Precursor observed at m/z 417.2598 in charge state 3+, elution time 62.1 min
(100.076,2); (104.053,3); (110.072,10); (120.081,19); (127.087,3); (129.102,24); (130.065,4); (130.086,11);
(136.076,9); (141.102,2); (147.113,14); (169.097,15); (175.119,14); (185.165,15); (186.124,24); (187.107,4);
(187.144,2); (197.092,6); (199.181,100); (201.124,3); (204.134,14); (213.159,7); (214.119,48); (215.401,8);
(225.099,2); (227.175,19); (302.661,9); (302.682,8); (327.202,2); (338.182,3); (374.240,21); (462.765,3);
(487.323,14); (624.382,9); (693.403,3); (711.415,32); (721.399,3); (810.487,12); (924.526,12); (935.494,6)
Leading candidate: LIVNVSHLGLGK
How sure: 99%
Modifications: none; Formula: C57H100N16O15; Error: +1.7 ppm; Intensity explained: 78%; Precursor neutral mass: 1248.758 Da; Residues the ladder does not order: G9-L10
Assigned peaks:
y1+	147.113
y2+	204.134
y4+	374.240
y5+	487.323
y6+	624.382
y7+	711.415
y8+	810.487
y9+	924.526
y9++	462.765
b2+	227.175
y1-H2O+	129.102
y1-NH3+	130.086
y2-H2O+	186.124
y2-NH3+	187.107
y7-H2O+	693.403
a2+	199.181
internal IV-CO	185.165
internal IV	213.159
internal VN	214.119
internal SH	225.099
internal IVN	327.202
internal SHL	338.182
H immonium	110.072

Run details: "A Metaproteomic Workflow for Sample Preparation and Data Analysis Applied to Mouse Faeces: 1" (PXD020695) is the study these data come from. Conditions of this sample: organism: mouse gut metagenome; material: faeces. Proteolysis was carried out with trypsin. These are HCD spectra acquired on Q Exactive HF.